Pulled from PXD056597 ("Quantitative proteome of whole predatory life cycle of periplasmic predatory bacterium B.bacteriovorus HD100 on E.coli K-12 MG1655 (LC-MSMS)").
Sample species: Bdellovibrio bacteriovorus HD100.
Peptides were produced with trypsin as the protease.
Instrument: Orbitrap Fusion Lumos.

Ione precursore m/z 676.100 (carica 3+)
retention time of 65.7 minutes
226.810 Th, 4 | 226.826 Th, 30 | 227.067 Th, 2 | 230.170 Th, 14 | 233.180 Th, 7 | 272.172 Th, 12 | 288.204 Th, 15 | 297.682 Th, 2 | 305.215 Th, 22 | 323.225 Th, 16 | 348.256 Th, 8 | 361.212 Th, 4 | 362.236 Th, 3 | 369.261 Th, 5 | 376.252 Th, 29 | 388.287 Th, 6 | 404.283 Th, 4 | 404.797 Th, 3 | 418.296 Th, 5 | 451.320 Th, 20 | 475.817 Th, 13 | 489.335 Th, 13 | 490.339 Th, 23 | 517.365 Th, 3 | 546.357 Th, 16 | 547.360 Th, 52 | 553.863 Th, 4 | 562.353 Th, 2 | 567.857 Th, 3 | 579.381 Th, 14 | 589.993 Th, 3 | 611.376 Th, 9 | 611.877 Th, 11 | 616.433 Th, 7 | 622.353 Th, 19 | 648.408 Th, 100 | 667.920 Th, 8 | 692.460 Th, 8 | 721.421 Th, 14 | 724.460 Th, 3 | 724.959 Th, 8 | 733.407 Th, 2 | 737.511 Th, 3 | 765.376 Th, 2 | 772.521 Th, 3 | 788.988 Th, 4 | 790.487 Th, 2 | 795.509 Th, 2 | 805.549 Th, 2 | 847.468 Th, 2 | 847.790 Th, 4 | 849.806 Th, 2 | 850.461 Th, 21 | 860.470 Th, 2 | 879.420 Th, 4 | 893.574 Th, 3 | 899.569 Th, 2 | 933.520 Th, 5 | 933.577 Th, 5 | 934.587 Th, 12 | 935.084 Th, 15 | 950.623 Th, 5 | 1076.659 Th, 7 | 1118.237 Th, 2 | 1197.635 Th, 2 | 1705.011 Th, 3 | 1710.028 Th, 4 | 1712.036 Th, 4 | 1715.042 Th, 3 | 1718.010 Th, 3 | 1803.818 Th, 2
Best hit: [+304.2071]-K[+304.2071]VNPSSLLQK[+304.2071]
Match confidence: confident
Elemental formula: C73[13C]21H163N17[15N]6O24; Share of listed intensity explained: 20%; Cleavages seen: 7 of 9; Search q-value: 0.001; Protein: Adenine DNA glycosylase (mutY, Q6MHU9); Protein positions: 317-326; Precursor neutral mass: 2025.278 Da; Order not shown by the fragments: V2-N3, P4-S5
Marked peaks: 305.215 = cleaved tag, 369.261 = b1 2+, 451.320 = y1, 475.817 = b3 2+, 562.353 = y2-NH3, 567.857 = b5 2+, 579.381 = y2, 611.376 = b6 2+, 611.877 = b6 2+ M+1, 667.920 = b7 2+, 692.460 = y3, 724.460 = b8 2+, 737.511 = b1, 805.549 = y4, 950.623 = b3, 1076.659 = y7